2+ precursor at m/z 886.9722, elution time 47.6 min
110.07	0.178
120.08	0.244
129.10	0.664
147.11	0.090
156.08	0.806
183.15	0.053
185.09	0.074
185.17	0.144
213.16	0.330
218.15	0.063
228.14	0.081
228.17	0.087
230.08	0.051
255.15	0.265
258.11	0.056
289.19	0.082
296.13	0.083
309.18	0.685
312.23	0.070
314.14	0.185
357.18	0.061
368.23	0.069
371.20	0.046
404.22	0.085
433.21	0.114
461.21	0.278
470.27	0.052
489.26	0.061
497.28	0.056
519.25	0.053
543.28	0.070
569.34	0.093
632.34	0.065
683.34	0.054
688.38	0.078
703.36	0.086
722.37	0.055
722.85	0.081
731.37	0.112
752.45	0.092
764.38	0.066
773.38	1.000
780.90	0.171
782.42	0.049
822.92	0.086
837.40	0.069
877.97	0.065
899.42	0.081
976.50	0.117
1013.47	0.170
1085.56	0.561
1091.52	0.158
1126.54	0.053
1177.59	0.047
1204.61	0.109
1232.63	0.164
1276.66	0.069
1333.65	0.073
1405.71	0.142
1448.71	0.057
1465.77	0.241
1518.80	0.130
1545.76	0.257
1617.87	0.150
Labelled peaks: y1 +H at 156.08, y2 +V at 255.15, y3 +I at 368.23, y4 +E at 497.28, y7 +DAV at 782.42, y9 +GH at 976.50, y10 +D at 1091.52, y11 +I at 1204.61, y12 +E at 1333.65, y14 2+ +VQ at 780.90, b2 +VL at 213.16, b3 +V at 312.23, b5 +QE at 569.34, b11 at 1177.59, b12 +V at 1276.66, b13 +E at 1405.71, b13 2+ at 703.36, b14 +I at 1518.80, b15 +V at 1617.87, y13-NH3 2+ at 722.85, a2 at 185.17, prec-H2O 2+ at 877.97, int VQE at 357.18, int QEI at 371.20, int LVQE at 470.27, imm. H at 110.07
Leading candidate: VLVQEIDGHDAVEIVH
Confidence in the match: 99%
Modified residues: none | Molecular formula: C78H125N21O26 | Theoretical neutral mass: 1771.9105 Da | Precursor mass error: +10.9 ppm | Intensity explained: 36% | Measured neutral mass: 1771.930 Da | Residues whose order the peaks leave open: V1-L2, G8-H9, D10-A11
Another precursor seems to contribute: KVPSEFPQEVLDDAAK (2+), giving y1 at 147.11, y2 at 218.15, b2 at 228.17, y3 at 289.19, y4 at 404.22, y5 at 519.25, y6 at 632.34, b6 at 688.38, y10 at 1085.56, y11 at 1232.63, y13 at 1448.71, y14 at 1545.76

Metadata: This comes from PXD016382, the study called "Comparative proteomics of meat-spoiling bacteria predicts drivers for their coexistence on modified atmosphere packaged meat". Sample conditions: material: bacterial cells; medium: meat simulation medium; time: exponential growth phase. Protein digestion was performed with trypsin. The mass spectrometer used was Q Exactive HF-X, with HCD as the fragmentation method.